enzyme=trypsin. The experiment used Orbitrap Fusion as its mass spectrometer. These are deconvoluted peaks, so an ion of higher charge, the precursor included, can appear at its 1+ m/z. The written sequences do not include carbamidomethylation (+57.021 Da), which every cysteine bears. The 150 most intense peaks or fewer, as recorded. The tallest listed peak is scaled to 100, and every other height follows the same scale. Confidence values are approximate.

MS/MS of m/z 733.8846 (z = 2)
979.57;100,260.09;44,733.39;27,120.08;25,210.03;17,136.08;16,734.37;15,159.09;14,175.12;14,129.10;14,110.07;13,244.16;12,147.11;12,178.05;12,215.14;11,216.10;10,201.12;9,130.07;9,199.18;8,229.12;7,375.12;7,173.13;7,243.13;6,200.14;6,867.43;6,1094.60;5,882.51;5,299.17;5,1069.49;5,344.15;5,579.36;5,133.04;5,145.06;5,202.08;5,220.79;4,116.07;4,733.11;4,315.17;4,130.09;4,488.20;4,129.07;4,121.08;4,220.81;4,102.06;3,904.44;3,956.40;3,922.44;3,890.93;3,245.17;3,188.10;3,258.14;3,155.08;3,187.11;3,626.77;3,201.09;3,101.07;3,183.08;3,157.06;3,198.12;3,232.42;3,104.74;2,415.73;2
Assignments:
y1: 175.12
y4: 579.36
y7: 882.51
y8: 979.57
y9: 1094.60
b2: 145.06
b3: 260.09
b5: 488.20
int PG: 155.08
int DL-CO: 201.12
int DL: 229.12
int DLD: 344.15
F immonium: 120.08
Y immonium: 136.08
F immonium isotope: 121.08
Putative peptide: SGDLDPGFVIYKR
Estimated confidence: 99%
Competing matches: nothing close
Modified residues: none | Chemical formula: C67H103N17O20 | Calculated monoisotopic mass: 1465.7565 Da | Mass error: -1.3 ppm | Intensity explained: 45% | Backbone bonds with an ion: 7 of 12 | Neutral mass: 1465.755 Da | Stretches of unproven order: S1-G2, G7-V9, I10-K12